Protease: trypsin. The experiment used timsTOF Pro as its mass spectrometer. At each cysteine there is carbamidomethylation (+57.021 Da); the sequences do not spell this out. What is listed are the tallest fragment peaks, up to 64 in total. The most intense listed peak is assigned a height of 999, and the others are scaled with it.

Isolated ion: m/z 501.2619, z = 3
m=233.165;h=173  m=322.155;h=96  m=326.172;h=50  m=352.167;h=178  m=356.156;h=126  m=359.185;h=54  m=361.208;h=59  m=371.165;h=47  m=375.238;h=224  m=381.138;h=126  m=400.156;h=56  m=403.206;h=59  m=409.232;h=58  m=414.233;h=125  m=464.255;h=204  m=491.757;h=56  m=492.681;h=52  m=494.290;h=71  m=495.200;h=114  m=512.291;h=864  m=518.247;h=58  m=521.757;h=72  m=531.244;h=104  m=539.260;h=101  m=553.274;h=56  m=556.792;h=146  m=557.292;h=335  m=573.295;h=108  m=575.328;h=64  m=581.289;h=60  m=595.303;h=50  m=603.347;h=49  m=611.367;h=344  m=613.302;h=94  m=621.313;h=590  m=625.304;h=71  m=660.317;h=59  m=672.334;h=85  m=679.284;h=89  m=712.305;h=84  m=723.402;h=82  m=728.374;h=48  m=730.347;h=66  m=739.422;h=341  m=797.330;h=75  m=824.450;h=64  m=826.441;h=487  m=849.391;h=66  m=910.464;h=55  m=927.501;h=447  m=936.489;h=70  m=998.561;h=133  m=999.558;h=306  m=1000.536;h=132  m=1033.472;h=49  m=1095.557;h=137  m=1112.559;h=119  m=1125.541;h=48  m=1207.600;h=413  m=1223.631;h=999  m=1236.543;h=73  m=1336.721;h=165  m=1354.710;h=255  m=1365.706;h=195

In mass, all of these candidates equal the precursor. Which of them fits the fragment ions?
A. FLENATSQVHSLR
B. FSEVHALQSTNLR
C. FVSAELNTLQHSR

Answer: A

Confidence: secure, 99%
Fragment ions: [(233.165, "a2"), (361.208, "y6-H2O^2+"), (375.238, "y3"), (464.255, "y8^2+"), (494.290, "y4-H2O"), (512.291, "y4"), (556.792, "y10^2+"), (611.367, "y5"), (621.313, "y11^2+"), (739.422, "y6"), (826.441, "y7"), (910.464, "y8-NH3"), (927.501, "y8"), (1095.557, "y10-NH3"), (1112.559, "y10"), (1223.631, "y11-H2O"), (1336.721, "y12-H2O"), (1354.710, "y12")]